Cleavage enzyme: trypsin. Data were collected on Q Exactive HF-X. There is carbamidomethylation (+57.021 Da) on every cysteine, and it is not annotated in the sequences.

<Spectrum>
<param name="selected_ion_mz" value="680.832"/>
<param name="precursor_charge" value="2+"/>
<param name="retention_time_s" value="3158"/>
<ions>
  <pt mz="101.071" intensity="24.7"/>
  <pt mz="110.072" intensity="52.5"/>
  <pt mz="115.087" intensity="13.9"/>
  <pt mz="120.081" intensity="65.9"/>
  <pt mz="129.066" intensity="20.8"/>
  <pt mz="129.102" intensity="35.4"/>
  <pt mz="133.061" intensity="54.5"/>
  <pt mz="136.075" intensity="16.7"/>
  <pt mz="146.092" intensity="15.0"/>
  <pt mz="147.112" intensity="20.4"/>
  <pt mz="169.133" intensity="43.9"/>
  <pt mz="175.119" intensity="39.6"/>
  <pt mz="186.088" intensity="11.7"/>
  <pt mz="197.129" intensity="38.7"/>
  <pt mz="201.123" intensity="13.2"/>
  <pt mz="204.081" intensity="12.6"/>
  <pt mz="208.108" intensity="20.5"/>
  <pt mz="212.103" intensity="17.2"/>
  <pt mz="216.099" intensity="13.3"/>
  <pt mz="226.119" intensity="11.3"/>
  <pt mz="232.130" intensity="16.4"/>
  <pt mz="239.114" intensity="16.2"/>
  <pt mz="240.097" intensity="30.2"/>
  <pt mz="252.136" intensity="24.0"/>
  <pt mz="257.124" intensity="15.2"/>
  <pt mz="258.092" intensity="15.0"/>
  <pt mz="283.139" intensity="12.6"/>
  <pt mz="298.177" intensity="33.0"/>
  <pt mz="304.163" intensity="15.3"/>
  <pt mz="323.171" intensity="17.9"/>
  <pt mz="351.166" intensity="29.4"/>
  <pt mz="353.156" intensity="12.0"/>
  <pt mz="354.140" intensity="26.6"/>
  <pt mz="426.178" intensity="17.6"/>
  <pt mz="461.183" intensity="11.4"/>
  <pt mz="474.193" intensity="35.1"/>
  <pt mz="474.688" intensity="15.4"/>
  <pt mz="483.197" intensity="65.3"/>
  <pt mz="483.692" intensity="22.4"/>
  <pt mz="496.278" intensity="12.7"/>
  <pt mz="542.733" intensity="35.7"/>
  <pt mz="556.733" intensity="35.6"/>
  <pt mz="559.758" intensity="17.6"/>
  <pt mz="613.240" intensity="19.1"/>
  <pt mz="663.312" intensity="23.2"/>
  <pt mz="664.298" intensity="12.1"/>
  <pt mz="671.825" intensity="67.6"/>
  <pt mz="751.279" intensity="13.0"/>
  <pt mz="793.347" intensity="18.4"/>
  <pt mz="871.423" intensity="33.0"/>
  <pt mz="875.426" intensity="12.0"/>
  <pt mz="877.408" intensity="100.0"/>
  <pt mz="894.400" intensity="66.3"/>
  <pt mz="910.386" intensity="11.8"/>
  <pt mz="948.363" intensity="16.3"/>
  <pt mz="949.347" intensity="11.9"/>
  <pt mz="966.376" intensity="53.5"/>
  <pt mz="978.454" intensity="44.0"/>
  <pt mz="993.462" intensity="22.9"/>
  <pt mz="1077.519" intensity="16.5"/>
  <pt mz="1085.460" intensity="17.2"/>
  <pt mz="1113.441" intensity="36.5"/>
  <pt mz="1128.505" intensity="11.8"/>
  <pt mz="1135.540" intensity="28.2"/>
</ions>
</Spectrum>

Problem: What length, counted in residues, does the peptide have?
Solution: 12 residues.

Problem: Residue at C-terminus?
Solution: That is arginine (R).

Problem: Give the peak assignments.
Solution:
* 175.119 = y1 +R
* 304.163 = y2 +E
* 793.347 = y6
* 894.400 = y7 +T
* 993.462 = y8 +V
* 1135.540 = y10 +AA
* 226.119 = b2 +QP
* 559.758 = y10-NH3²⁺
* 208.108 = b2-H2O
* 351.166 = b4-NH3
* 101.071 = a1
* 671.825 = p-H2O²⁺

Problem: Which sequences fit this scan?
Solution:
1. QPAAVTCVTEER	0.99

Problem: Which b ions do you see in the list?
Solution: b2.

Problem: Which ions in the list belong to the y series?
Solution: y1, y2, y6, y7, y8 and y10.

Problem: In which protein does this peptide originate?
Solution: Protein transport protein sec16 (DPMN_070309, A0A9D3Z2X7, Dreissena polymorpha), residues 1458 to 1469 (other genes whose proteins hold it: 1).